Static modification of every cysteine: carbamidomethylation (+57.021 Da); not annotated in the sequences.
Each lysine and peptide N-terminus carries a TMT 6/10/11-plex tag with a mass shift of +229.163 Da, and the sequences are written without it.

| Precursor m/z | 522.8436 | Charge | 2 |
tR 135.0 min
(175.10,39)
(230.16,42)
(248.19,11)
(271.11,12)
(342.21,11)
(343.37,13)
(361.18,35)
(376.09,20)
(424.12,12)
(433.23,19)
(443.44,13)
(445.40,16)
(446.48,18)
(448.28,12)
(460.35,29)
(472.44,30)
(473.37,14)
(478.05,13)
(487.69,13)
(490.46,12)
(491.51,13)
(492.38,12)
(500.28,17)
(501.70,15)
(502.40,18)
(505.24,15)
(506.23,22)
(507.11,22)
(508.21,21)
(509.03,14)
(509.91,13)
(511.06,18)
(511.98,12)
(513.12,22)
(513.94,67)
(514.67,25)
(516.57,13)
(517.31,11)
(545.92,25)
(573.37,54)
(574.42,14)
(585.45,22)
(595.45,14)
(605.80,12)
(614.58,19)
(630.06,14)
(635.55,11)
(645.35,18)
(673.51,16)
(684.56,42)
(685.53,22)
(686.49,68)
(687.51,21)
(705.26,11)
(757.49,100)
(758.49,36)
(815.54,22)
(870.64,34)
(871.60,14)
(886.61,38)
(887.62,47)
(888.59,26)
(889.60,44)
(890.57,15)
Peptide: MVLIALR, 0.99
PTMs: only the fixed ones; Molecular formula: C45[13C]4H90N11[15N]O10S; Mass error: -0.2 ppm; Explained intensity: 43%; Taxon: Homo sapiens; Measured neutral mass: 1043.673 Da
Fragment matches:
175.10: y1+
472.44: y4+
585.45: y5+
684.56: y6+
361.18: b1+
460.35: b2+
573.37: b3+
686.49: b4+
757.49: b5+
870.64: b6+
342.21: y3-NH3+
513.94: p-H2O++
574.42: b3+ iso1
685.53: y6+ iso1
687.51: b4+ iso1
758.49: b5+ iso1
871.60: b6+ iso1

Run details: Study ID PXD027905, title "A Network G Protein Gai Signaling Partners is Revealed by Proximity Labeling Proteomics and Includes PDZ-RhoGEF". In terms of species, the sample is from Homo sapiens. The peptides result from digestion with trypsin. Tandem mass spectra were obtained on Orbitrap Fusion by means of CID fragmentation. Fragments were measured at unit resolution, so match them within 0.5 m/z.